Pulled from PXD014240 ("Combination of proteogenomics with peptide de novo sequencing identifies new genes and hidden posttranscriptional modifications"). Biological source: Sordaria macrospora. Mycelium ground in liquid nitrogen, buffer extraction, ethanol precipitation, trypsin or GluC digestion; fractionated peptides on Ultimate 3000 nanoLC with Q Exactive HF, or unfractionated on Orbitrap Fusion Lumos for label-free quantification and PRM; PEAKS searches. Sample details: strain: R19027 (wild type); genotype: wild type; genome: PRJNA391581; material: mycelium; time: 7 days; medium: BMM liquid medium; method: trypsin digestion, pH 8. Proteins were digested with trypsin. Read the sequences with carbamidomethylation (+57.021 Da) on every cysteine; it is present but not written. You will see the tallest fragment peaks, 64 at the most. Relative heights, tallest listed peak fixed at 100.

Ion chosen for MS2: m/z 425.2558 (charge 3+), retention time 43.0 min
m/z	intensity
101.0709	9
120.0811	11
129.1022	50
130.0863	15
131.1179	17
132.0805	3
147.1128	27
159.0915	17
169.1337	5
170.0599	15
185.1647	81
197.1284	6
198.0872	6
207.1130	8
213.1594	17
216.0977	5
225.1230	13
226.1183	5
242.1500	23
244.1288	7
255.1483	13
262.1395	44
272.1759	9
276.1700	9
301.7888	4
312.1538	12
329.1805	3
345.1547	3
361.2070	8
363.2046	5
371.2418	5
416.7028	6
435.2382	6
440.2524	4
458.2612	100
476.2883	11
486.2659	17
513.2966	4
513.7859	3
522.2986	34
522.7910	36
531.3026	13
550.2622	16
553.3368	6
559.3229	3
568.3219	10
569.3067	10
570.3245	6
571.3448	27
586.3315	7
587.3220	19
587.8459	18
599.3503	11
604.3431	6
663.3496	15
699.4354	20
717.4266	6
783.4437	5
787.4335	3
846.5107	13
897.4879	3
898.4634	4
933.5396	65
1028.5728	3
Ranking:
1) VLQSFKLPVDK - 0.99
PTMs: none; Formula: C60H100N14O16; Theoretical neutral mass: 1272.7442 Da; Precursor mass error: +1.1 ppm; Bond coverage: 10 of 10; Taxon: Sordaria macrospora
Ion assignments: immonium Q at 101.07, immonium F at 120.08, y1-18 at 129.10, y1-17 at 130.09, y1 at 147.11, int. PV-28 at 169.13, a2 at 185.16, int. PV at 197.13, int. QS-18 at 198.09, b2 at 213.16, int. QS at 216.10, int. LQ at 242.15, y2-18 at 244.13, y2 at 262.14, int. FK at 276.17, int. PVD at 312.15, int. LQS at 329.18, y3 at 361.21, int. SFK at 363.20, y4-18 at 440.25, y4 at 458.26, int. SFKL at 476.29, y9-18(2+) at 522.30, y9-17(2+) at 522.79, y9(2+) at 531.30, y5-18 at 553.34, y5 at 571.34, y10(2+) at 587.85, y6 at 699.44, y7 at 846.51, y8 at 933.54